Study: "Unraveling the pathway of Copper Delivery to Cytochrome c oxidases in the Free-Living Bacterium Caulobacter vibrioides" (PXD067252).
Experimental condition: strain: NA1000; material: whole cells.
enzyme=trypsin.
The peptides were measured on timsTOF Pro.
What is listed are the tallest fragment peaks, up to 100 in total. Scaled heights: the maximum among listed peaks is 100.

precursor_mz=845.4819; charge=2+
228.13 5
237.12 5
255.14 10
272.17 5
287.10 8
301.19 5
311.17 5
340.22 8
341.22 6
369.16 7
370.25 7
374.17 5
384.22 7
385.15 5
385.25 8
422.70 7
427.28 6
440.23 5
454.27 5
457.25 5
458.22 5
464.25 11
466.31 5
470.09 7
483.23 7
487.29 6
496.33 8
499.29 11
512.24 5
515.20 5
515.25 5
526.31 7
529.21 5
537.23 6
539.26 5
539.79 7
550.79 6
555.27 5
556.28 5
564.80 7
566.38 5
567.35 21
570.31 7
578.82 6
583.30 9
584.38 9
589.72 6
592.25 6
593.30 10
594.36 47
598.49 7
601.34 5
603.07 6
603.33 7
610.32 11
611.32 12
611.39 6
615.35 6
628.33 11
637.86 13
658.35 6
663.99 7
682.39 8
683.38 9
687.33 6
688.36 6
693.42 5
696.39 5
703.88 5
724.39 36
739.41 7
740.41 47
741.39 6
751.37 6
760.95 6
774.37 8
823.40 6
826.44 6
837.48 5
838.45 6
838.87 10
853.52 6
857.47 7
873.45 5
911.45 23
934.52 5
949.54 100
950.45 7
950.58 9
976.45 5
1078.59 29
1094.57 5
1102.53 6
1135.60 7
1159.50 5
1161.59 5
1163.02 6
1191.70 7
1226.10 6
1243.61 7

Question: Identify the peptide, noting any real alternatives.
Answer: GLLNTLEPLGPEALPR
Confidence: very strong

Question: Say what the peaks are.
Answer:
272.17: y2 +PR
385.25: y3 +L
682.39: y6 +PEA
739.41: y7 +G
949.54: y9 +PL
1078.59: y10 +E
539.79: y10(2+)
703.88: y13(2+) +NTL
499.29: b5
838.45: b8 +LEP
255.14: y2-17
637.86: y12-18(2+)
594.36: b6-18
724.39: b7-17
934.52: b9-17
341.22: LLN internal
458.22: NTLE internal

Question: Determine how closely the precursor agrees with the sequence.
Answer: Calculation gives m/z 845.4803, hence an error of +1.8 ppm.

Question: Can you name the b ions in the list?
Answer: b5 and b8.

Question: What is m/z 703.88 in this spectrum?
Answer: You are looking at y13(2+) at m/z 703.88, which corresponds to the last 13 residues (NTLEPLGPEALPR), charge 2+.